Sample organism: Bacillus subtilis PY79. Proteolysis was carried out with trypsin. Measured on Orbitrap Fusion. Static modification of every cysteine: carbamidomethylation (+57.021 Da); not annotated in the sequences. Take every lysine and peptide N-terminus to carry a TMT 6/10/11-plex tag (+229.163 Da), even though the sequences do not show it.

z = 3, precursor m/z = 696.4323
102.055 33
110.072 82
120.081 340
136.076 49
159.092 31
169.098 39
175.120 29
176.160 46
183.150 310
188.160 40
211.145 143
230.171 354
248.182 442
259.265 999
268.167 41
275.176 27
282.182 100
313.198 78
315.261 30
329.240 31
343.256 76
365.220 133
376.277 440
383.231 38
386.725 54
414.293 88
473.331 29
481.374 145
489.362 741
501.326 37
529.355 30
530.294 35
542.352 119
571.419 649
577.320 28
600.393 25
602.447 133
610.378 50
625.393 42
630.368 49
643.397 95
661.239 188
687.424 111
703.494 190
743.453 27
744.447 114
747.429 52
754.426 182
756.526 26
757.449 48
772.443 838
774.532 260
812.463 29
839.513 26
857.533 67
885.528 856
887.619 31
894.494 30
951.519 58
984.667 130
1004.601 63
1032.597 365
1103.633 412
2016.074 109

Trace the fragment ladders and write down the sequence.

A neutral mass of 2086.275 Da follows from the precursor at m/z 696.4323 with charge 3+.

y ladder, read from the C-terminal end, beginning with water plus a proton (19.018):
y1 376.277: +357.259 = K(+229.16)
y2 489.362: +113.085 = L/I
y3 602.447: +113.085 = L/I
y4 703.494: +101.047 = T
y5 774.532: +71.038 = A
y6 887.619: +113.087 = L/I
y7 984.667: +97.048 = P
Remaining mass between the last y ion and MH+: 1102.62 = an unassigned stretch

The b ladder begins at 1.007 (a proton) and is read from the N-terminus:
b1 343.256: +342.249 = L/I with the terminal +229.16
b2 414.293: +71.037 = A
b3 542.352: +128.059 = Q
b4 643.397: +101.045 = T
b5 772.443: +129.046 = E
b6 885.528: +113.085 = L/I
b7 1032.597: +147.069 = F
b8 1103.633: +71.036 = A

The matching sequence is IAQTELFAPIATIIK, which has a calculated mass of 2086.281 Da. The steps do not tell L from I, so the letters chosen there are not shown by the ladders.

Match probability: 99%
Explained peaks: 102.055 -> immonium E | 120.081 -> immonium F | 169.098 -> int AP | 183.150 -> int PI-28 | 211.145 -> int PI | 230.171 -> tag ion | 282.182 -> int API | 315.261 -> a1 | 343.256 -> b1 | 376.277 -> y1 | 383.231 -> int PIAT | 414.293 -> b2 | 489.362 -> y2 | 542.352 -> b3 | 602.447 -> y3 | 625.393 -> b4-18 | 643.397 -> b4 | 703.494 -> y4 | 744.447 -> a5 | 754.426 -> b5-18 | 756.526 -> y5-18 | 772.443 -> b5 | 774.532 -> y5 | 857.533 -> a6 | 885.528 -> b6 | 887.619 -> y6 | 984.667 -> y7 | 1004.601 -> a7 | 1032.597 -> b7 | 1103.633 -> b8